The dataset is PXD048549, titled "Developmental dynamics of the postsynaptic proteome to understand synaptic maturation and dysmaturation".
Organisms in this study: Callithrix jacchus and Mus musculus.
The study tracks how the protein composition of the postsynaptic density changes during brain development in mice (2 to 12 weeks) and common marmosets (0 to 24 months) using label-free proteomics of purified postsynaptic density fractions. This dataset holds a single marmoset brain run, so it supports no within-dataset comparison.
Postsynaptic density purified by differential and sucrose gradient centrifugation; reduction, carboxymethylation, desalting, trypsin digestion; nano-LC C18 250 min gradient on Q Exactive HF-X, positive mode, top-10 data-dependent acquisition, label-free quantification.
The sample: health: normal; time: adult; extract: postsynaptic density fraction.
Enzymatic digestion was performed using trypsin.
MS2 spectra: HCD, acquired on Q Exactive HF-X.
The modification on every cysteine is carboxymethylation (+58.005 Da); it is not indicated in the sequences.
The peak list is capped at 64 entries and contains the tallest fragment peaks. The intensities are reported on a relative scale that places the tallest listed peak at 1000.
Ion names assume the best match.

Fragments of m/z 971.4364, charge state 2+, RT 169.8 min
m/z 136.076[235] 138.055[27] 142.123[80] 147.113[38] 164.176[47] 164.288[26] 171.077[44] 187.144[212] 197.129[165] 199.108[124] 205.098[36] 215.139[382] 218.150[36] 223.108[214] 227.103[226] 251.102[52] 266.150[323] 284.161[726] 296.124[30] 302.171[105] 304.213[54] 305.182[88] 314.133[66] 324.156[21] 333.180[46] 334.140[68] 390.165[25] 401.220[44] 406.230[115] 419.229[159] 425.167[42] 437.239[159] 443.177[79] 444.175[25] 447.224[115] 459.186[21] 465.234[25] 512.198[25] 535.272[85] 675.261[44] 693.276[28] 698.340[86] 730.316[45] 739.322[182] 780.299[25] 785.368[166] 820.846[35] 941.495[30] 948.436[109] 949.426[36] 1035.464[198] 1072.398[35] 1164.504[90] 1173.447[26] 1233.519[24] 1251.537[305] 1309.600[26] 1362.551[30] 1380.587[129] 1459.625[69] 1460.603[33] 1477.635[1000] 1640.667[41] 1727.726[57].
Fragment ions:
1477.635,y13+
284.161,b3-H2O+
215.139,b2+
1251.537,y11+
136.076,immonium Y
227.103,int PE
223.108,int SY-CO
187.144,a2+
1035.464,y9+
739.322,y13++
785.368,y7+
197.129,b2-H2O+
437.239,a4+
1380.587,y12+
199.108,int PE-CO
447.224,b4-H2O+
406.230,y4+
948.436,y8+
302.171,b3+
1164.504,y10+
305.182,y3+
698.340,y6+
535.272,y5+
443.177,int PESE
1459.625,y13-H2O+
314.133,int PES
1727.726,y15+
251.102,int SY
730.316,y13-H2O++
147.113,y1+
218.150,y2+
820.846,y14++
1460.603,y13-NH3+
296.124,int PES-H2O
693.276,int PESESY
465.234,b4+
390.165,int YPE
1233.519,y11-H2O+
Putative peptide: ITSYPESESYSYETSAK
Match confidence: 0.99
Lower-ranked matches: none in contention
Mods: none
Chemical formula: C85H124N18O34
Precursor mass error: +2.8 ppm
Explained intensity: 81%
Bond coverage: 15 of 16
Protein match: Microtubule associated protein 1B (MAP1B, F6RH40)
Observed mass: 1940.858 Da
Stretches of unproven order: I1-T2